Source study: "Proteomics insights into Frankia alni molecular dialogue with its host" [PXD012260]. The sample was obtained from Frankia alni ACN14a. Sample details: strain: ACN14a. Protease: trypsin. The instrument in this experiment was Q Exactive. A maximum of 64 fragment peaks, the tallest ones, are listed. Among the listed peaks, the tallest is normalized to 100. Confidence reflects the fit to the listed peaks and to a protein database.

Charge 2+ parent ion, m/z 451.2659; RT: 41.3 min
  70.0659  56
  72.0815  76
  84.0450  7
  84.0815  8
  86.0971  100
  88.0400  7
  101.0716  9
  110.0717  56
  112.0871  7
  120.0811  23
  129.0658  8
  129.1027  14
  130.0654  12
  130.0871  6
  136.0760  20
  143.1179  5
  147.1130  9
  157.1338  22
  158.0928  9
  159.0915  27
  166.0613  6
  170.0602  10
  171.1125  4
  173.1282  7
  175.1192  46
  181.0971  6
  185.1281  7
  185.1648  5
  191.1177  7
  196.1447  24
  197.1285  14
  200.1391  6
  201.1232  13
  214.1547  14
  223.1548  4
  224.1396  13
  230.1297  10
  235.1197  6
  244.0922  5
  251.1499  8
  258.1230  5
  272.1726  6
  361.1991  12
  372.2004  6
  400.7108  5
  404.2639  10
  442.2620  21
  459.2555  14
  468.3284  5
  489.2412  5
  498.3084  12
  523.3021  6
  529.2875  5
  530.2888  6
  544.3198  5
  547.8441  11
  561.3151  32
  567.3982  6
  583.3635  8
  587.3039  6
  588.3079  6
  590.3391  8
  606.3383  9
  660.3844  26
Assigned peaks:
- y(1), 175.12
- y(2), 361.20
- y(4), 561.32
- y(5), 660.38
- b(4), 442.26
- y(1)-NH3, 158.09
- b(2)-H2O, 224.14
- a(1), 101.07
- a(2), 214.15
- int(VT-CO), 173.13
- int(VT), 201.12
- imm. V, 72.08
- imm. Q-NH3, 84.05
- imm. L/I, 86.10
- imm. R-NH3, 112.09
- imm. W, 159.09
Suggested sequence: QLVTVWR
Confidence: 0.99
Next best: none in contention
Modified residues: none | Molecular formula: C42H68N12O10 | Calculated mass: 900.5181 Da | Precursor mass error: -1.0 ppm | Intensity explained: 45% | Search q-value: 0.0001 | Measured neutral mass: 900.517 Da